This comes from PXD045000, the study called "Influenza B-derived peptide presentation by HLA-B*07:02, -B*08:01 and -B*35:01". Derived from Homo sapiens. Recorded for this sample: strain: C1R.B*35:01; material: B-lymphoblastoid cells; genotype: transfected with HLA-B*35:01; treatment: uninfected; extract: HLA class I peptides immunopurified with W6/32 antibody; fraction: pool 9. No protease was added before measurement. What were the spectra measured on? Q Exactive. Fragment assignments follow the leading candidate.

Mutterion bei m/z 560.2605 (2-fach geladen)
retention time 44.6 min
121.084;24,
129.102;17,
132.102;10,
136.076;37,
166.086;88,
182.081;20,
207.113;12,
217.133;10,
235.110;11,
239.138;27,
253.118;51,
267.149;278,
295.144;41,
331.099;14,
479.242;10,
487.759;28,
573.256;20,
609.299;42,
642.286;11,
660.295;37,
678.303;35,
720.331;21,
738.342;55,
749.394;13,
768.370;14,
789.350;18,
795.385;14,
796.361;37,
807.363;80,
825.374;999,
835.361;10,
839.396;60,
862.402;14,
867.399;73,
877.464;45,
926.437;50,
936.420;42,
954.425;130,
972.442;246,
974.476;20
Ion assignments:
| m/z | ion |
|---|---|
| 166.086 | y1 |
| 253.118 | y2 |
| 609.299 | y5 |
| 738.342 | y6 |
| 825.374 | y7 |
| 972.442 | y8 |
| 295.144 | b2 |
| 796.361 | b6 |
| 867.399 | b7 |
| 954.425 | b8 |
| 235.110 | y2-H2O |
| 720.331 | y6-H2O |
| 807.363 | y7-H2O |
| 936.420 | b8-H2O |
| 267.149 | a2 |
| 768.370 | a6 |
| 926.437 | a8 |
Putative IDs:
  FFSEREASF	99%
Modified residues: none
Elemental formula: C52H70N12O16
Theoretical neutral mass: 1118.5033 Da
Precursor mass error: +2.8 ppm
Matched intensity: 82%
Protein: Ribosomal protein S6 kinase alpha-1 (RPS6KA1, Q15418)
Protein's organism: Homo sapiens
Measured neutral mass: 1118.506 Da
Residues whose order the peaks leave open: R5-E6